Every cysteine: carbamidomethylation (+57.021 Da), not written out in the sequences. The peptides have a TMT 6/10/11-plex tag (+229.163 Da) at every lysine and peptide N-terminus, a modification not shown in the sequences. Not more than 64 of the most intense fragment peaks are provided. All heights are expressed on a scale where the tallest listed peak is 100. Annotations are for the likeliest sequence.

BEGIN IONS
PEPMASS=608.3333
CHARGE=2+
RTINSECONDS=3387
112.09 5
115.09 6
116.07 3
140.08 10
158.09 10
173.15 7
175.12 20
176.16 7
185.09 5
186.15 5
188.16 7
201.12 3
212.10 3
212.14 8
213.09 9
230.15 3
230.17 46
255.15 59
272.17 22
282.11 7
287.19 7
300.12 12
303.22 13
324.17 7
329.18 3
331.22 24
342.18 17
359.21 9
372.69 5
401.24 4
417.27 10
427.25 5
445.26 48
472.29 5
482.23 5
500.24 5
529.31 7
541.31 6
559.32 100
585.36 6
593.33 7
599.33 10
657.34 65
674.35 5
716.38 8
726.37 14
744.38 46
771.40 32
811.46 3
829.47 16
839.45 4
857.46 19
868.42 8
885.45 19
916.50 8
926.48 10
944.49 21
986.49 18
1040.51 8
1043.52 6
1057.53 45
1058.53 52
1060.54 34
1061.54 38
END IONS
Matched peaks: 175.12 y1+ +R, 272.17 y2+ +P, 359.21 y3+ +S, 472.29 y4+ +L, 559.32 y5+ +S, 674.35 y6+ +D, 771.40 y7+ +P, 885.45 y8+ +N, 331.22 b1+ +T, 445.26 b2+ +N, 657.34 b4+ +PD, 744.38 b5+ +S, 857.46 b6+ +L, 944.49 b7+ +S, 158.09 y1-NH3+, 255.15 y2-NH3+, 342.18 y3-NH3+, 541.31 y5-H2O+, 868.42 y8-NH3+, 427.25 b2-H2O+, 726.37 b5-H2O+, 839.45 b6-H2O+, 926.48 b7-H2O+, 303.22 a1+, 417.27 a2+, 716.38 a5+, 829.47 a6+, 916.50 a7+, 599.33 p-H2O++, 185.09 internal SP, 201.12 internal SL, 212.10 internal NP, 213.09 internal PD, 282.11 internal PDS-H2O, 300.12 internal PDS, 500.24 internal PDSLS, 112.09 imm. R-NH3, 230.17 intact tag
Top hit: TNPDSLSPR
Confidence in the match: 99%
Modifications: only the fixed ones; Molecular formula: C48[13C]4H87N14[15N]O18; Theoretical neutral mass: 1214.6458 Da; Mass error: +5.1 ppm; Intensity explained: 70%; Backbone bonds with an ion: 8 of 8; Taxon: Desulfitobacterium hafniense

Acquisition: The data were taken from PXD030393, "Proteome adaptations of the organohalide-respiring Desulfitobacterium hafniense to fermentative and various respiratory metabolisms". The sample comes from Desulfitobacterium hafniense DCB-2. The peptides come from proteins digested with trypsin. MS2 spectra: HCD, acquired on Orbitrap Fusion Lumos.